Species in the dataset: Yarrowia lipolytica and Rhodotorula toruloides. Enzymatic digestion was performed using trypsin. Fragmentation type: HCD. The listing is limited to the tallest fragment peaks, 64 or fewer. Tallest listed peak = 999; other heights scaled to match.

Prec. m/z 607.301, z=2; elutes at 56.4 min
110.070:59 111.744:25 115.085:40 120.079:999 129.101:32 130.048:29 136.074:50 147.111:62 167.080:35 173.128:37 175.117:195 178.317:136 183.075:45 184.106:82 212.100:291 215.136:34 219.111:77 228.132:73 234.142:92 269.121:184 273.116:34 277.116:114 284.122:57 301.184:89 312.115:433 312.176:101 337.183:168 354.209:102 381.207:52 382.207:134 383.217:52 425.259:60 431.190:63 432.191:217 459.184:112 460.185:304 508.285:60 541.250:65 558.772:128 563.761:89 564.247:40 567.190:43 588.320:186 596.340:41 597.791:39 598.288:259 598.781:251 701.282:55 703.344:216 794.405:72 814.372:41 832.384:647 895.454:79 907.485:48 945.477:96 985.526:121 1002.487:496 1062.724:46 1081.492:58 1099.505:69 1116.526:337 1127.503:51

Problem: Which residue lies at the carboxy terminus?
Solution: Arginine (R).

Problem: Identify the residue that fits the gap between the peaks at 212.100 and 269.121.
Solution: The distance between the peaks is 57.021, which fits the residue mass of glycine (G), 57.021.

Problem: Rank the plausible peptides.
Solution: PNGIEDYIHR (confident)

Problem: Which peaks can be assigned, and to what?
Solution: y1 at 175.117, y2 at 312.176, y3 at 425.259, y4 at 588.320, y5 at 703.344, y6 at 832.384, y7 at 945.477, y8 at 1002.487, y9 at 1116.526, y9^2 at 558.772, b2 at 212.100, b3 at 269.121, b4 at 382.207, y6-18 at 814.372, y9-17 at 1099.505, a2 at 184.106, a4 at 354.209, precursor-18^2 at 598.288, precursor-17^2 at 598.781, imm. H at 110.070, imm. Y at 136.074

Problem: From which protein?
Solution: RNA helicase (FGENESH: predicted gene_14.60, A0A0K3CLW6, Rhodotorula toruloides), residues 445 to 454 (other genes whose proteins hold it: 3).

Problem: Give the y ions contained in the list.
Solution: y1, y2, y3, y4, y5, y6, y7, y8 and y9.

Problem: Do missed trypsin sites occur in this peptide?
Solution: The peptide contains none.